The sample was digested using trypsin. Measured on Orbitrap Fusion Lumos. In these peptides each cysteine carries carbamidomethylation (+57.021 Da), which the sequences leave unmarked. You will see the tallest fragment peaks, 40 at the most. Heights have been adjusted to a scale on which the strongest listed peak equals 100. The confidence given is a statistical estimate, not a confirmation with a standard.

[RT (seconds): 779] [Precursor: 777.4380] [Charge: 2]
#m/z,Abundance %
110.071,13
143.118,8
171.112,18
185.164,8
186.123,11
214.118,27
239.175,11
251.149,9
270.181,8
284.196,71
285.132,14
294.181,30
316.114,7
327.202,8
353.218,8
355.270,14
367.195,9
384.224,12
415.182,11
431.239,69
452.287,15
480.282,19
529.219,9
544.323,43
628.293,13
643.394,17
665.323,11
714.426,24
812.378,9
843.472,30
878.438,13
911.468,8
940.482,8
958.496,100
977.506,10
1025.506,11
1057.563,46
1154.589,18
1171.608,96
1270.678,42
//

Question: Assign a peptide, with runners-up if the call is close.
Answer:
1. LGIVNVDEAVLHFK: 99%

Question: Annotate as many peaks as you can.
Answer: 294.181 is y2, 431.239 is y3, 544.323 is y4, 643.394 is y5, 714.426 is y6, 843.472 is y7, 958.496 is y8, 1057.563 is y9, 1171.608 is y10, 1270.678 is y11, 171.112 is b2, 284.196 is b3, 940.482 is y8-H2O, 1154.589 is y10-NH3, 480.282 is b5-NH3, 143.118 is a2, 186.123 is internal VN-CO, 214.118 is internal VN, 251.149 is internal LH, 270.181 is internal GIV, 285.132 is internal HF, 316.114 is internal DEA, 327.202 is internal IVN, 384.224 is internal GIVN, 415.182 is internal VDEA, 110.071 is imm H